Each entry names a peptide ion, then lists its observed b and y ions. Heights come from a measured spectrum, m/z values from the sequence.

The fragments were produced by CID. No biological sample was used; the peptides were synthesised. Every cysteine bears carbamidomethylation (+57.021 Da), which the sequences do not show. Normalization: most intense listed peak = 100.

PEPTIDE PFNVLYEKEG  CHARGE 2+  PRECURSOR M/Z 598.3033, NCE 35
  205.082 [3] "y2"
  245.128 [26] "b2"
  313.145 [2] "y5 2+"
  333.177 [25] "y3"
  359.171 [57] "b3"
  369.687 [1] "y6 2+"
  458.240 [59] "b4"
  462.219 [29] "y4"
  476.243 [2] "y8 2+"
  496.266 [3] "b8 2+"
  549.777 [14] "y9 2+"
  560.787 [89] "b9 2+"
  571.324 [54] "b5"
  625.283 [80] "y5"
  734.387 [31] "b6"
  738.367 [100] "y6"
  837.435 [26] "y7"
  863.430 [30] "b7"
  951.478 [68] "y8"
  991.525 [20] "b8"
  1098.547 [16] "y9"

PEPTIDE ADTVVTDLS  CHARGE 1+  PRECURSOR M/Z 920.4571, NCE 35
  387.187 [2] "b4"
  486.256 [7] "b5"
  534.277 [3] "y5"
  587.304 [4] "b6"
  702.330 [15] "b7"
  815.415 [100] "b8"

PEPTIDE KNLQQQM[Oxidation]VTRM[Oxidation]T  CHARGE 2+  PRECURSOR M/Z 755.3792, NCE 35
  423.202 [11] "y3"
  524.250 [11] "y4"
  622.332 [16] "b10 2+"
  623.318 [5] "y5"
  691.332 [100] "y11 2+"
  695.850 [16] "b11 2+"
  898.412 [5] "y7"
  1026.471 [5] "y8"
  1267.613 [5] "y10"

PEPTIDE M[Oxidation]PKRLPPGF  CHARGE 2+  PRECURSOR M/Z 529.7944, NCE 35
  166.086 [7] "y1"
  223.108 [3] "y2"
  245.095 [5] "b2"
  265.149 [3] "b4 2+"
  320.160 [27] "y3"
  321.691 [4] "b5 2+"
  343.703 [1] "y6 2+"
  370.218 [7] "b6 2+"
  373.190 [5] "b3"
  407.750 [67] "y7 2+"
  417.213 [100] "y4"
  418.744 [26] "b7 2+"
  447.255 [35] "b8 2+"
  456.277 [53] "y8 2+"
  642.376 [44] "b5"
  686.398 [33] "y6"
  739.428 [14] "b6"
  814.493 [27] "y7"
  893.503 [5] "b8"
  911.546 [6] "y8"

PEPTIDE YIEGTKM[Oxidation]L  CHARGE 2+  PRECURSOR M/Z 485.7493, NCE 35
  277.155 [45] "b2"
  279.137 [5] "y2"
  404.218 [2] "y7 2+"
  406.197 [16] "b3"
  407.232 [8] "y3"
  420.202 [11] "b7 2+"
  463.219 [11] "b4"
  508.280 [4] "y4"
  564.266 [4] "b5"
  565.301 [31] "y5"
  692.361 [9] "b6"
  694.344 [100] "y6"
  807.428 [2] "y7"
  839.397 [6] "b7"

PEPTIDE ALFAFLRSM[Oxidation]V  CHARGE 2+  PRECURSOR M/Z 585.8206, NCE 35
  185.128 [5] "b2"
  265.122 [6] "y2"
  311.173 [1] "y5 2+"
  332.197 [24] "b3"
  352.154 [20] "y3"
  384.707 [9] "y6 2+"
  403.234 [23] "b4"
  410.247 [3] "b7 2+"
  420.226 [4] "y7 2+"
  453.763 [23] "b8 2+"
  493.760 [62] "y8 2+"
  508.255 [62] "y4"
  527.281 [100] "b9 2+"
  550.302 [100] "b5"
  621.339 [34] "y5"
  663.386 [35] "b6"
  768.407 [58] "y6"
  819.488 [38] "b7"
  839.444 [49] "y7"
  906.520 [13] "b8"
  986.513 [24] "y8"
  1053.555 [6] "b9"

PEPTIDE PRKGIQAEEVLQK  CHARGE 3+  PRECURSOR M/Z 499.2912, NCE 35
  147.113 [4] "y1"
  194.631 [2] "y3 2+"
  244.166 [1] "y4 2+"
  254.161 [11] "b2"
  275.171 [12] "y2"
  276.684 [8] "b5 2+"
  340.714 [14] "b6 2+"
  373.208 [2] "y6 2+"
  376.232 [15] "b7 2+"
  382.256 [7] "b3"
  388.255 [15] "y3"
  408.727 [2] "y7 2+"
  439.278 [5] "b4"
  440.754 [17] "b8 2+"
  472.756 [8] "y8 2+"
  487.324 [26] "y4"
  505.275 [15] "b9 2+"
  529.298 [3] "y9 2+"
  552.362 [24] "b5"
  554.809 [52] "b10 2+"
  611.351 [61] "b11 2+"
  616.366 [35] "y5"
  621.856 [10] "y11 2+"
  675.380 [100] "b12 2+"
  680.420 [11] "b6"
  699.907 [3] "y12 2+"
  745.409 [30] "y6"
  751.457 [6] "b7"
  816.446 [45] "y7"
  880.500 [3] "b8"
  944.505 [2] "y8"
  1009.543 [2] "b9"
  1108.611 [2] "b10"
  1221.695 [1] "b11"

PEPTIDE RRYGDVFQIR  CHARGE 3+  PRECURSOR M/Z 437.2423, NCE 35
  157.108 [2] "b2 2+"
  175.119 [11] "y1"
  238.640 [1] "b3 2+"
  267.151 [4] "b4 2+"
  282.169 [2] "y4 2+"
  324.664 [100] "b5 2+"
  374.198 [5] "b6 2+"
  416.262 [18] "y3"
  417.727 [6] "y7 2+"
  447.733 [7] "b7 2+"
  511.762 [44] "b8 2+"
  533.294 [2] "b4"
  563.330 [20] "y4"
  568.304 [8] "b9 2+"
  577.309 [5] "y9 2+"
  662.398 [44] "y5"

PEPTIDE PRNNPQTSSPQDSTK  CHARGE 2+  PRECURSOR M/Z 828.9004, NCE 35
  254.161 [3] "b2"
  335.193 [40] "y3"
  368.204 [4] "b3"
  448.223 [2] "b8 2+"
  450.219 [9] "y4"
  482.247 [23] "b4"
  491.739 [2] "b9 2+"
  540.265 [2] "b10 2+"
  578.278 [2] "y5"
  579.300 [1] "b5"
  588.281 [2] "y11 2+"
  604.294 [1] "b11 2+"
  645.302 [1] "y12 2+"
  661.808 [20] "b12 2+"
  675.331 [62] "y6"
  702.323 [1] "y13 2+"
  705.324 [10] "b13 2+"
  707.358 [42] "b6"
  755.848 [17] "b14 2+"
  762.363 [28] "y7"
  780.374 [12] "y14 2+"
  808.406 [27] "b7"
  849.395 [20] "y8"
  895.438 [28] "b8"
  950.443 [24] "y9"
  982.470 [54] "b9"
  1078.501 [2] "y10"
  1079.523 [2] "b10"
  1175.554 [38] "y11"
  1207.581 [12] "b11"
  1289.597 [7] "y12"
  1322.608 [100] "b12"
  1403.640 [9] "y13"
  1409.640 [8] "b13"

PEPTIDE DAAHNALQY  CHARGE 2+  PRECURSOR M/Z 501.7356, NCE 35
  182.081 [31] "y1"
  310.140 [21] "y2"
  347.169 [11] "b7 2+"
  395.167 [3] "b4"
  411.199 [100] "b8 2+"
  423.224 [4] "y3"
  580.247 [9] "b6"
  693.331 [49] "b7"
  816.400 [1] "y7"
  821.390 [87] "b8"

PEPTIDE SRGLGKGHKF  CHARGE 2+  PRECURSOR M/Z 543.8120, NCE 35
  244.140 [1] "b2"
  294.181 [3] "y2"
  397.225 [17] "b8 2+"
  431.240 [1] "y3"
  461.272 [100] "b9 2+"
  471.267 [5] "b5"
  488.262 [2] "y4"
  599.362 [6] "b6"
  616.357 [2] "y5"
  656.384 [3] "b7"
  793.443 [12] "b8"
  843.484 [2] "y8"

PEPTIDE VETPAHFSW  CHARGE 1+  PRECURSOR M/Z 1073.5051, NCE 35
  439.198 [2] "y3"
  498.256 [2] "b5"
  576.257 [26] "y4"
  635.315 [31] "b6"
  647.294 [7] "y5"
  744.346 [95] "y6"
  782.383 [100] "b7"
  845.394 [62] "y7"
  869.415 [55] "b8"
  974.437 [1] "y8"

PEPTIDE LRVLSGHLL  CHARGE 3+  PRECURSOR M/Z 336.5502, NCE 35
  132.102 [98] "y1"
  135.600 [3] "b2 2+"
  185.134 [2] "b3 2+"
  241.676 [30] "b4 2+"
  245.186 [5] "y2"
  263.653 [29] "y5 2+"
  270.192 [5] "b2"
  285.192 [14] "b5 2+"
  313.703 [3] "b6 2+"
  320.195 [8] "y6 2+"
  369.261 [30] "b3"
  369.729 [6] "y7 2+"
  382.245 [6] "y3"
  439.266 [25] "y4"
  447.780 [11] "y8 2+"
  482.345 [14] "b4"
  526.298 [100] "y5"

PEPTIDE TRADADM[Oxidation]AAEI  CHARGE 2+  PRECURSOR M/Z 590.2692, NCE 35
  261.145 [3] "y2"
  332.182 [1] "y3"
  403.219 [1] "y4"
  424.682 [2] "b8 2+"
  460.201 [15] "b9 2+"
  515.257 [14] "b5"
  524.722 [100] "b10 2+"
  550.254 [2] "y5"
  630.284 [1] "b6"
  665.281 [2] "y6"
  777.320 [3] "b7"
  848.357 [6] "b8"
  919.394 [24] "b9"
  922.382 [1] "y9"
  1048.436 [9] "b10"